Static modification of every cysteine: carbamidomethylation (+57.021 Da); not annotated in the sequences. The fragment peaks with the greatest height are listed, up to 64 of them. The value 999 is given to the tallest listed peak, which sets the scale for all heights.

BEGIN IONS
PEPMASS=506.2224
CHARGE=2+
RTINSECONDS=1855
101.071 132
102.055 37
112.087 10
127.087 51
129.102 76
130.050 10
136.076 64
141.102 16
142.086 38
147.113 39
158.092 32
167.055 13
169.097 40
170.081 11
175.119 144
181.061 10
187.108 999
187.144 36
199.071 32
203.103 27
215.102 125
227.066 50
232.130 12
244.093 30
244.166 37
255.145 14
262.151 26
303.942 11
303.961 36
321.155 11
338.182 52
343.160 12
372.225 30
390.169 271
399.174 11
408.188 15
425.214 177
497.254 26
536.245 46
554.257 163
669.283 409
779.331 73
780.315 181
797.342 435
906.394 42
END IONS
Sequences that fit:
#1 DVQDESYR, probability 0.99
Modifications: none
Chemical formula: C41H62N12O18
Precursor mass error: -0.3 ppm
Explained intensity: 83%
Bond coverage: 6 of 7
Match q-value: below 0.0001
Neutral mass: 1010.430 Da
Order taken from the database: D1-V2
Peaks accounted for:
mz,ion
175.119,y1
338.182,y2
425.214,y3
554.257,y4
669.283,y5
797.342,y6
399.174,y6^2
215.102,b2
343.160,b3
158.092,y1-NH3
321.155,y2-NH3
408.188,y3-NH3
536.245,y4-H2O
779.331,y6-H2O
780.315,y6-NH3
390.169,y6-H2O^2
187.108,a2
244.093,internal QD
101.071,imm Q
102.055,imm E
112.087,imm R-NH3
136.076,imm Y

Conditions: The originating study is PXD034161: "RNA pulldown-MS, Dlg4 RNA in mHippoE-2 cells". The sample was obtained from Mus musculus. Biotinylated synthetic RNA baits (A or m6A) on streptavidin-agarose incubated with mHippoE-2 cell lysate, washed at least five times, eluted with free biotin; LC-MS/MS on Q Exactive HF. Conditions of this sample: strain: mHippoE-2; material: hippocampal cell line lysate; extract: RNA pulldown, streptavidin-agarose, biotin elution. Digestion: trypsin. Mass spectrometer used: Q Exactive HF.